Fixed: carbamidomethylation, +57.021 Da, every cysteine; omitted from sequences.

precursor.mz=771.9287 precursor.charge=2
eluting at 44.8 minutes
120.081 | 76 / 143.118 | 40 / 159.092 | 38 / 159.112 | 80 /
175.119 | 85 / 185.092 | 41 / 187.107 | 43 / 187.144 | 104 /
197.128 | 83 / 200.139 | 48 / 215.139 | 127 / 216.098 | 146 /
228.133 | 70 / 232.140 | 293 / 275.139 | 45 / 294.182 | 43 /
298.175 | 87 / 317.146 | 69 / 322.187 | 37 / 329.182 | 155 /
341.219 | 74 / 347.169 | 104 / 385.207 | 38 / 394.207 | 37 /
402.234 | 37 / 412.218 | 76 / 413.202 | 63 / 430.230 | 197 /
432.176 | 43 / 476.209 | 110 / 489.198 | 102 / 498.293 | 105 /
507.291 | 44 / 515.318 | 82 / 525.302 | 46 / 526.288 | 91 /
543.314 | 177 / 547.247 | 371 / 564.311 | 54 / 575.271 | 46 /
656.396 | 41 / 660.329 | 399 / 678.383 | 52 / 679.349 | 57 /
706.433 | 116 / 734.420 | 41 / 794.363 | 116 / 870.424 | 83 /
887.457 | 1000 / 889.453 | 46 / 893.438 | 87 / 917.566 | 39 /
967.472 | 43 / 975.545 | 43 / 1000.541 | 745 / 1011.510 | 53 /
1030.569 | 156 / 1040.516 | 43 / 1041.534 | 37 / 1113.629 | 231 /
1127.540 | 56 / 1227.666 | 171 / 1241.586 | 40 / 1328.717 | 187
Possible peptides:
1. LTTNLINLLAEN[+0.9840]GR | 0.99
Molecular formula: C66H115N19O23
Theoretical neutral mass: 1541.8413 Da
Bond coverage: 11 of 13
Protein's organism: Homo sapiens
Annotated peaks:
  887.46 y8
  1000.54 y9
  660.33 y6
  547.25 y5
  232.14 y2
  1113.63 y10
  430.23 b4
  1328.72 y12
  543.31 b5
  1227.67 y11
  329.18 int TNL
  216.10 int TN
  215.14 b2
  476.21 y4
  347.17 y3
  187.14 a2
  526.29 b5-NH3
  298.18 b3-H2O
  175.12 y1
  197.13 b2-H2O
  870.42 y8-NH3
  515.32 a5
  412.22 b4-H2O
  341.22 int NLI
  228.13 int NL
  317.15 int TTN
  413.20 b4-NH3
  200.14 int NL-CO
  525.30 b5-H2O
  656.40 b6
  402.23 a4

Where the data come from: In terms of species, the sample is from Homo sapiens. Recorded for this sample: run type: fraction series; strain: Hep3B; material: cells; health: hepatocellular carcinoma; method: Q Exactive, data-dependent LC-MS/MS; fraction: fraction 14. How were the ions fragmented? By HCD.